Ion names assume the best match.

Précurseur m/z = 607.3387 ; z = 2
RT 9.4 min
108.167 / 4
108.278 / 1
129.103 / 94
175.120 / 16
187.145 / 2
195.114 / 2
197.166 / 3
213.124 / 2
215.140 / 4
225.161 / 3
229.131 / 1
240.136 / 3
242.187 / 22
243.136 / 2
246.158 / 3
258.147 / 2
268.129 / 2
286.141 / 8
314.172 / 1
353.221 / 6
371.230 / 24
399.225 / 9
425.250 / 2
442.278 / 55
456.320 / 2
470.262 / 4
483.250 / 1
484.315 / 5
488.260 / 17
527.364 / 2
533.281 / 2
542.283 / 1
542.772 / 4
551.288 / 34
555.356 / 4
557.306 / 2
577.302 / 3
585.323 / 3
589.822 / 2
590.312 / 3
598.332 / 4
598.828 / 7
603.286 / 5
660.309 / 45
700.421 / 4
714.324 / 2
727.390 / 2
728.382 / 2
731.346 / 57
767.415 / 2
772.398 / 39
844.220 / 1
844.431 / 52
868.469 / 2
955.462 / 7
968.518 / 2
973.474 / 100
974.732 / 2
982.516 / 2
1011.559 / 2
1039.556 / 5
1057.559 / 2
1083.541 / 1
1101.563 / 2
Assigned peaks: 175.12 -> y1, 246.16 -> y2, 442.28 -> y4, 557.31 -> y5, 215.14 -> b2, 772.40 -> b7, 968.52 -> b9, 1039.56 -> b10, 229.13 -> y2-NH3, 425.25 -> y4-NH3, 767.42 -> y7-NH3, 868.47 -> y8-NH3, 982.52 -> y9-NH3, 542.28 -> y10-NH3++, 187.15 -> a2, 1011.56 -> a10, 598.33 -> precursor-H2O++, 598.83 -> precursor-NH3++
First choice: LTNTARDPVAR 99%
Modified residues: none | Precursor mass error: +4.4 ppm | Share of listed intensity explained: 21% | Cleavages seen: 5 of 10 | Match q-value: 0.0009 | Source protein: Formate dehydrogenase (NADP) alpha subunit (SAMN02745219_03250, A0A1M6LVE9) | Residues: 502-512 | Order not fixed by the main ion series: L1-T2, N3-R6, P8-V9

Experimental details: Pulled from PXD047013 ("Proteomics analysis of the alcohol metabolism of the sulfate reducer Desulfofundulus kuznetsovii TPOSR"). organism=Desulfofundulus sp. TPOSR. Sample conditions: strain: TPOSR (DSM 110707); genome: GCF_011393055.1; material: cells; treatment: lactate (20 mM) as electron donor; time: mid-exponential phase. enzyme=trypsin. MS/MS on Orbitrap Exploris 480, fragmentation by HCD.